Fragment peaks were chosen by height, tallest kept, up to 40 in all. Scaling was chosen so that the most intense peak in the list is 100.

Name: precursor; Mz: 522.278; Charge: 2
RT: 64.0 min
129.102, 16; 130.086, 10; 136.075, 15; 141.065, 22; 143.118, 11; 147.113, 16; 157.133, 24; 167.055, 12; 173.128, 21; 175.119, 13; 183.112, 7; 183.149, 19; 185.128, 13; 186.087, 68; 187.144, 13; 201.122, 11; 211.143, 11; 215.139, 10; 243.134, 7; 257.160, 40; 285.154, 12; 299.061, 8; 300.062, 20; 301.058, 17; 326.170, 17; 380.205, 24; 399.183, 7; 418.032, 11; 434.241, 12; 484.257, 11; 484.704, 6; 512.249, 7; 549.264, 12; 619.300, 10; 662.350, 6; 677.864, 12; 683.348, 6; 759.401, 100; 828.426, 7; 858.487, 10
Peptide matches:
* GGAVPIDWTK - 99%
Modified residues: none
Chemical formula: C48H74N12O14
Theoretical neutral mass: 1042.5447 Da
Share of listed intensity explained: 51%
Backbone bonds with an ion: 6 of 9
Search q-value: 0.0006
Source protein: Xyloglucan endotransglucosylase/hydrolase (AXG93_700s1030, A0A176WQ26)
Position in protein: 193-202
Organism: Marchantia polymorpha
Observed mass: 1042.541 Da
Order not fixed by the main ion series: G1-A3, W8-T9
Assigned peaks:
129.102,y1-H2O+
130.086,y1-NH3+
147.113,y1+
186.087,b3+
257.160,a4+
285.154,b4+
326.170,internal-PID
380.205,y6++
434.241,y3+
512.249,internal-PIDW
549.264,y4+
662.350,y5+
759.401,y6+

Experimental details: The biological source of the sample is Marchantia polymorpha. Recorded for this sample: run type: fraction series; material: thallus with rhizoids; pooled conditions: Tak-1, Tak-2, Mpfer-1, Mpmri-1; extract: strong cation exchange fractionation; fraction: SCX fraction 5. The digestion used trypsin. These are HCD spectra acquired on Q Exactive Plus.